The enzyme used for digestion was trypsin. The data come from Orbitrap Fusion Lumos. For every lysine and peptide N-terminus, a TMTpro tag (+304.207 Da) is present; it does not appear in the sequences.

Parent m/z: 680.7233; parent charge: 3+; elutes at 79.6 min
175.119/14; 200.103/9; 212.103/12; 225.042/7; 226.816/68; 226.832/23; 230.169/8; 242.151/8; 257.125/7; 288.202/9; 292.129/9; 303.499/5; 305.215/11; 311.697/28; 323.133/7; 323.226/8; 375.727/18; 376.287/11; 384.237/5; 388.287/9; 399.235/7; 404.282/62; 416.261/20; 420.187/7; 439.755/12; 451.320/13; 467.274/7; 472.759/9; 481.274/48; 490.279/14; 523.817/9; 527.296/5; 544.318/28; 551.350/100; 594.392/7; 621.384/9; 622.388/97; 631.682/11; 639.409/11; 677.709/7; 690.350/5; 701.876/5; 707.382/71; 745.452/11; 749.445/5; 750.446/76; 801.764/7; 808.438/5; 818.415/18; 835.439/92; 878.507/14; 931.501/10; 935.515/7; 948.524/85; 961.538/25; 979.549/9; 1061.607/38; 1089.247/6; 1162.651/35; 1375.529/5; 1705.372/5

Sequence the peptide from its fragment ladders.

The precursor appears at m/z 680.7233 with charge 3+; its neutral mass is 2039.148 Da.

y fragments, read from the C-terminus, starting with one water and one proton (19.018):
y1 175.119: +156.101 = R
y2 288.202: +113.083 = L/I
y3 416.261: +128.059 = Q
y4 544.318: +128.057 = Q
y5 707.382: +163.064 = Y
y6 835.439: +128.057 = Q
y7 948.524: +113.085 = L/I
y8 1061.607: +113.083 = L/I
y9 1162.651: +101.044 = T
From the last y ion to the intact peptide (MH+): 877.50 = a gap of unknown composition

b ladder (N-terminus first), start = proton (1.007):
b1 404.282: +403.275 = V with the terminal +304.21
b2 551.350: +147.068 = F
b3 622.388: +71.038 = A
b4 750.446: +128.058 = Q
b5 878.507: +128.061 = Q
b6 979.549: +101.042 = T

The match is VFAQQTLLQYQQLR (calculated mass 2039.149 Da). The steps do not tell L from I, so the letters chosen there are not shown by the ladders.

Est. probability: 0.99
Explained peaks: 175.12 = y1+; 200.10 = internal AQ; 242.15 = internal LQ; 257.13 = internal QQ; 288.20 = y2+; 292.13 = internal QY; 305.22 = cleaved tag; 376.29 = a1+; 399.24 = y3-NH3+; 404.28 = b1+; 416.26 = y3+; 420.19 = internal QYQ; 527.30 = y4-NH3+; 544.32 = y4+; 551.35 = b2+; 594.39 = a3+; 622.39 = b3+; 690.35 = y5-NH3+; 707.38 = y5+; 750.45 = b4+; 818.42 = y6-NH3+; 835.44 = y6+; 878.51 = b5+; 931.50 = y7-NH3+; 948.52 = y7+; 961.54 = b6-H2O+; 979.55 = b6+; 1061.61 = y8+; 1162.65 = y9+